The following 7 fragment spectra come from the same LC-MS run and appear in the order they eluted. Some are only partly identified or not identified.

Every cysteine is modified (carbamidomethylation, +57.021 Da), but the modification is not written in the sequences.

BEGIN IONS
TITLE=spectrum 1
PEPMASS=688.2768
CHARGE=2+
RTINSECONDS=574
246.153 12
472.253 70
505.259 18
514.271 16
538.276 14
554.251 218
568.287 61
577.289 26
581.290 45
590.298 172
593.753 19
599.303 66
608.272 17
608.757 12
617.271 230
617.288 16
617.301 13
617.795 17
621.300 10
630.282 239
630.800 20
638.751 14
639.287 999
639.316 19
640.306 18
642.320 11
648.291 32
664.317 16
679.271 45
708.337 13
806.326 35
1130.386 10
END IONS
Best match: TS[Phospho]PGGRTS[Phospho]PEAR
Reliability: strong
Modified residues: phosphorylation on S2 and phosphorylation on S8
Calculated monoisotopic mass: 1374.5330 Da
Error: +4.4 ppm
Taxon: Homo sapiens
Annotation: 639.287 = prec-H3PO4²⁺, 554.251 = y10²⁺, 472.253 = y4, 679.271 = prec-H2O²⁺, 806.326 = b8-H3PO4, 639.316 = b7-H3PO4, 505.259 = y10-H3PO4²⁺, 538.276 = b6-H3PO4, 246.153 = y2, 642.320 = y6-H3PO4, 1130.386 = b10

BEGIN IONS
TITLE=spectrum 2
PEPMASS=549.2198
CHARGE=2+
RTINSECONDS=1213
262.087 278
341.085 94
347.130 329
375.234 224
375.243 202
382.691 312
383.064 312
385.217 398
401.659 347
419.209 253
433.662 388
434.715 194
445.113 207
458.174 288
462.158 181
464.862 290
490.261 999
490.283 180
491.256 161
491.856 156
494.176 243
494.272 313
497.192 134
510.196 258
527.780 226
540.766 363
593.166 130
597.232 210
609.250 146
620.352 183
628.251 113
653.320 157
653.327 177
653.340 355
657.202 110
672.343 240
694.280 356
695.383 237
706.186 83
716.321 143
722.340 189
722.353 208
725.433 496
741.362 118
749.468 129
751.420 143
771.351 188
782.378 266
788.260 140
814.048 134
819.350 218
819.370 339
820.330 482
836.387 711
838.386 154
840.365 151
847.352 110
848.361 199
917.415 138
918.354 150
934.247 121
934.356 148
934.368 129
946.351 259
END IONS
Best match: YNS[Phospho]YDISR
Reliability: very strong
Modified residues: phosphorylation on S3
Calculated monoisotopic mass: 1096.4227 Da
Error: +2.2 ppm
Taxon: Homo sapiens
Annotation: 490.261 = y4, 836.387 = y7-H3PO4, 820.330 = y6, 401.659 = y6-H2O²⁺, 347.130 = b3-H3PO4, 510.196 = b4-H3PO4, 375.234 = y3, 722.353 = y6-H3PO4, 445.113 = b3, 653.327 = y5, 934.368 = y7, 706.186 = b5-NH3

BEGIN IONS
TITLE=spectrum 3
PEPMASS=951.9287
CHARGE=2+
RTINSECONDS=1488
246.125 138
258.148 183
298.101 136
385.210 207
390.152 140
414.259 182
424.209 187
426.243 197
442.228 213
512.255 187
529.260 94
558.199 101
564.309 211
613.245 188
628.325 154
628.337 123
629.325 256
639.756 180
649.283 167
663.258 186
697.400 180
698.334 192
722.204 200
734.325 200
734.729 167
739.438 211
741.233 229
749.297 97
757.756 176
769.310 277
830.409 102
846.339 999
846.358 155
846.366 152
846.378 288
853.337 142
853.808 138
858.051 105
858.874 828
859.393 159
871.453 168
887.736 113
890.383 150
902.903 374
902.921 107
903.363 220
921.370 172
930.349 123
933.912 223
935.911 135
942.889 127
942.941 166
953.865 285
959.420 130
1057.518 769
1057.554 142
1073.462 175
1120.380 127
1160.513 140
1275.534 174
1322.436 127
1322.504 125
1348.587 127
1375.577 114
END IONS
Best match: VSPASSVDSNIPSSQGY[Phospho]K
Reliability: very strong
Modified residues: phosphorylation on Y17
Calculated monoisotopic mass: 1901.8408 Da
Error: +1.1 ppm
Taxon: Homo sapiens
Annotation: 846.339 = y7, 858.874 = y16²⁺, 1057.518 = b11, 442.228 = b5, 385.210 = internal-IPSS, 1073.462 = y9, 1275.534 = y11, 628.325 = b7, 959.420 = y8, 558.199 = y4-NH3, 529.260 = b6

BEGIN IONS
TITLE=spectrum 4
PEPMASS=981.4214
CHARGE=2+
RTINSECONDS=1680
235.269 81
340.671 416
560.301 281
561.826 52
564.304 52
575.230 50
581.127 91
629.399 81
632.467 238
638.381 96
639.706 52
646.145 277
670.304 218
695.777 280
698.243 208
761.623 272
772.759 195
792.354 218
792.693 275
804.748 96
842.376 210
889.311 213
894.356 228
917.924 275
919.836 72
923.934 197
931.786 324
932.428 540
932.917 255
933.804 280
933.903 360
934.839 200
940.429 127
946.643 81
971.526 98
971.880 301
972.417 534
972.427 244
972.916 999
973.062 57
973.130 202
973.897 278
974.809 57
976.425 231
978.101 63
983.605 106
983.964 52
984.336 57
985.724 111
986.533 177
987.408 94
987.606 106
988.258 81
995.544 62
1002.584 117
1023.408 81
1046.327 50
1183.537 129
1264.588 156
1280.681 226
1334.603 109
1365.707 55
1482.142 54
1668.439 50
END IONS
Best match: EASRSS[Phospho]PVEFECINEK
Reliability: weak
Runners-up: EAS[Phospho]RSSPVEFECINEK (very weak); EASRS[Phospho]SPVEFECINEK (very weak)
The doubt is over which residue is modified.
Taxon: Homo sapiens
Annotation, taking the likeliest candidate: 972.916 = prec-NH3²⁺, 932.428 = prec-H3PO4²⁺, 972.417 = prec-H2O²⁺, 894.356 = b8, 792.354 = y6, 698.243 = b6, 1264.588 = y10, 1023.408 = b9

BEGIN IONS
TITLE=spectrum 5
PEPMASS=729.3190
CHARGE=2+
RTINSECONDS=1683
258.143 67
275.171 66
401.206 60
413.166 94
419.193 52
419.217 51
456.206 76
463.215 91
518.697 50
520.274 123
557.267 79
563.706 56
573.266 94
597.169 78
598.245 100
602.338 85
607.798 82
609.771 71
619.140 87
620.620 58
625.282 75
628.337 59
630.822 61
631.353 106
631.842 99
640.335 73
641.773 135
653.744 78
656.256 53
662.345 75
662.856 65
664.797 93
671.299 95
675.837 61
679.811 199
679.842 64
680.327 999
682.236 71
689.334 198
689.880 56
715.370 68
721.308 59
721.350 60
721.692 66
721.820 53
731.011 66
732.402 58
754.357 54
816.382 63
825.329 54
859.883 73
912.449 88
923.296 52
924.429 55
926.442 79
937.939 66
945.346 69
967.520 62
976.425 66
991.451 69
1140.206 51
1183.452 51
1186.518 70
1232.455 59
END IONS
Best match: RVQS[Phospho]Y[Phospho]EFLQK
Reliability: strong
Modified residues: phosphorylation on S4 and phosphorylation on Y5
Calculated monoisotopic mass: 1456.6153 Da
Error: +5.6 ppm
Taxon: Homo sapiens
Annotation: 680.327 = prec-H3PO4²⁺, 413.166 = b6-H3PO4²⁺, 258.143 = y2-NH3, 976.425 = y7-H3PO4, 275.171 = y2, 825.329 = b6-H3PO4, 656.256 = b9²⁺, 923.296 = b6, 1183.452 = b8

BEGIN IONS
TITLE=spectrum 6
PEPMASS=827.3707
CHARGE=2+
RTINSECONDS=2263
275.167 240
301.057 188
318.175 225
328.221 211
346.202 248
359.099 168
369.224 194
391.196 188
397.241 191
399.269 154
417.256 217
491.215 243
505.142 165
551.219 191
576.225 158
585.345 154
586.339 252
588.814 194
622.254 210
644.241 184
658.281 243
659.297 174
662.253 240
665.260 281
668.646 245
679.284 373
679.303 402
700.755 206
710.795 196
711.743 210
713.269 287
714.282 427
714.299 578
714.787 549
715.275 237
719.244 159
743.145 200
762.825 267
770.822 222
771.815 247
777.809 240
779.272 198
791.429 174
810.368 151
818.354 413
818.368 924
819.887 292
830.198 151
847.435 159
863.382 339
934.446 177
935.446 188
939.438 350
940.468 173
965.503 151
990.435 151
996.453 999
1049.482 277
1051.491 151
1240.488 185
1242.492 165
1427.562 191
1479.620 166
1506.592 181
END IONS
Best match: LLTSY[Phospho]GFIQCSER
Reliability: moderate
Runners-up: LLTS[Phospho]YGFIQCSER (very weak)
The doubt is over which residue is modified.
Taxon: Homo sapiens
Annotation, taking the likeliest candidate: 996.453 = y8, 818.368 = prec-H2O²⁺, 714.787 = y11²⁺ iso1, 714.282 = y11²⁺, 679.284 = y5, 939.438 = y7, 658.281 = b5, 662.253 = y5-NH3, 770.822 = y12²⁺, 328.221 = b3, 397.241 = b4-H2O, 551.219 = y4, 1427.562 = y11, 391.196 = y3, 1479.620 = b12

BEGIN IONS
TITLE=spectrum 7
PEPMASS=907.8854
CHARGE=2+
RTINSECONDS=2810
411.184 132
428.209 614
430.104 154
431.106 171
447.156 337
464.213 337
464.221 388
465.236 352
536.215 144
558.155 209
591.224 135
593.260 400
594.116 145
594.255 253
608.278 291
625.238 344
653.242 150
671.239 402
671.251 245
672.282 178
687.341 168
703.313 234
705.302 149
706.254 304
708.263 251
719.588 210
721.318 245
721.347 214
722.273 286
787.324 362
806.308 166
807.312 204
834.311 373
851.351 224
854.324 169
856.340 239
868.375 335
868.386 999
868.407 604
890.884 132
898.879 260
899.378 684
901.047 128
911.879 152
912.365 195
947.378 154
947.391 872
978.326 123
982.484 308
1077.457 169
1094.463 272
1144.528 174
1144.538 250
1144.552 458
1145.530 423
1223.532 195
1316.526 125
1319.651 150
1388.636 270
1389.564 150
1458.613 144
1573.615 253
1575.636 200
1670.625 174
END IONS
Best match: LQDAY[Phospho]YIFQEMADK
Reliability: very strong
Modified residues: phosphorylation on Y5
Calculated monoisotopic mass: 1813.7634 Da
Error: -3.9 ppm
Taxon: Homo sapiens
Annotation: 868.386 = y7, 947.391 = b7, 899.378 = prec-NH3²⁺, 428.209 = b4, 671.239 = b5, 593.260 = y5, 464.221 = y4, 834.311 = b6, 787.324 = y12²⁺, 447.156 = internal-EMAD, 1094.463 = b8, 898.879 = prec-H2O²⁺, 1573.615 = y12, 1144.538 = y9, 721.318 = y6, 703.313 = y6-H2O, 851.351 = y13²⁺, 806.308 = a6, 430.104 = internal-DAY[Phospho], 653.242 = b5-H2O, 536.215 = internal-FQEM, 1458.613 = y11, 591.224 = internal-AY[Phospho]YI, 411.184 = b4-NH3

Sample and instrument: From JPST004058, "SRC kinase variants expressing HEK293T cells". Organism(s): Homo sapiens. HEK293T cells expressing GFP-fused SRC kinase domain variants were compared with GFP-only control cells. Phosphopeptides were enriched and analysed by phosphoproteomics to study the effects of the variants. Conditions of this sample: strain: HEK293T; material: cell lysate; extract: TiO2 phosphopeptide enrichment. The peptides result from digestion with trypsin.